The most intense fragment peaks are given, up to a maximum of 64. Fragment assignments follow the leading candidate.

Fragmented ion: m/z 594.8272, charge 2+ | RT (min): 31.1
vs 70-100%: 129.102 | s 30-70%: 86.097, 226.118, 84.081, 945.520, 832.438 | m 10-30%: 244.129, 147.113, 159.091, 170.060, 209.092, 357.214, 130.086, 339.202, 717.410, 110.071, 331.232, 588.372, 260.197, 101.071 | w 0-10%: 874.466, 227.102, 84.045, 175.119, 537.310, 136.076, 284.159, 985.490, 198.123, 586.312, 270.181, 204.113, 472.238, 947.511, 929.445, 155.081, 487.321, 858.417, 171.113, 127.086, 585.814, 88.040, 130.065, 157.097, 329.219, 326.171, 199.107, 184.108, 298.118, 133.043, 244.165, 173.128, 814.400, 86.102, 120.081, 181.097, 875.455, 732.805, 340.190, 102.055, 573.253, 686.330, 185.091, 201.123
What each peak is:
m/z 84.045: immonium E-H2O
m/z 84.081: immonium K-NH3
m/z 86.097: immonium L/I
m/z 88.040: a1
m/z 102.055: immonium E
m/z 129.102: y1-H2O
m/z 130.086: y1-NH3
m/z 147.113: y1
m/z 157.097: int. GV
m/z 171.113: int. VA
m/z 226.118: b2-H2O
m/z 227.102: b2-NH3
m/z 244.129: b2
m/z 244.165: y5²⁺
m/z 260.197: y2
m/z 329.219: a3
m/z 331.232: y3
m/z 339.202: b3-H2O
m/z 357.214: b3
m/z 472.238: b4
m/z 487.321: y5
m/z 537.310: y10²⁺
m/z 585.814: prec-H2O²⁺
m/z 586.312: prec-NH3²⁺
m/z 588.372: y6
m/z 717.410: y7
m/z 832.438: y8
m/z 858.417: b8
m/z 929.445: b9
m/z 945.520: y9
Putative peptide: DKLDETGVALK, 99%
Chemical formula: C51H89N13O19
Theoretical neutral mass: 1187.6398 Da
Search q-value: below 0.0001
Taxon: Homo sapiens
Order taken from the database: G7-V8

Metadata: Sample from Homo sapiens. Sample conditions: strain: M9-ENL1; material: cell lysate; extract: neutravidin pull-down with biotinylated micheliolide probe. Digestion protease: trypsin. The instrument was Q Exactive Plus, and the fragmentation method was HCD.